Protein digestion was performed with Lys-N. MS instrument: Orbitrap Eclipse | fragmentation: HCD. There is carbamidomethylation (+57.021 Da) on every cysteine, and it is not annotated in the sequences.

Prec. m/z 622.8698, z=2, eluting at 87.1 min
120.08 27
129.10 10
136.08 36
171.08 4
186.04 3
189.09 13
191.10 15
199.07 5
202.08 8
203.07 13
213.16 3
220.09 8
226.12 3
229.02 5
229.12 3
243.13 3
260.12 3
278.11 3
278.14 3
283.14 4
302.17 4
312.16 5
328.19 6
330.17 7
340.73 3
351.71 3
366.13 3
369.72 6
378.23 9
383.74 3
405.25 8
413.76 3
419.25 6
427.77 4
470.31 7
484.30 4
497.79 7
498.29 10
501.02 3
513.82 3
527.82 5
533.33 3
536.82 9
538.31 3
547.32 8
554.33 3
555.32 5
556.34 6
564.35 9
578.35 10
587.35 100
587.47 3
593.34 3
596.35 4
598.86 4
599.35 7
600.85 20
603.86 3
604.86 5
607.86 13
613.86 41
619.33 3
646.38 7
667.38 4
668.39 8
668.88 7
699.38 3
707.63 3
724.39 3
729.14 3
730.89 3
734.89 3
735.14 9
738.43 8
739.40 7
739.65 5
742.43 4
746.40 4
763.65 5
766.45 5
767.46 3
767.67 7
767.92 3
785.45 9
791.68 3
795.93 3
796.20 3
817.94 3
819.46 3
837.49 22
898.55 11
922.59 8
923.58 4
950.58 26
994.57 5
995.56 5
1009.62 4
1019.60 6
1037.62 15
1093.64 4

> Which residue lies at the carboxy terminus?
Residue: alanine (A).

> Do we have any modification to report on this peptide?
Yes, specifically acetylation on the N-terminus.

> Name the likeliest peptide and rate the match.
(ac)-SSLIRRVISTA [0.99]

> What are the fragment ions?
a2: 189.09
y2: 191.10
b2-H2O: 199.07
y3-H2O: 260.12
y3: 278.14
a3: 302.17
b3-H2O: 312.16
b3: 330.17
b6-NH3++: 369.72
b6++: 378.23
b7-NH3++: 419.25
b7++: 427.77
int. SLIR: 470.31
b8++: 484.30
b9++: 527.82
b10++: 578.35
b5: 599.35
p-H2O++: 613.86
y6: 646.38
b6-NH3: 738.43
y7-NH3: 785.45
b7-NH3: 837.49
y8-NH3: 898.55
b8-NH3: 950.58
b9-NH3: 1037.62

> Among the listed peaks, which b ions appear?
b3, b5, b6, b7, b8, b9 and b10.

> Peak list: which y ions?
y2, y3 and y6.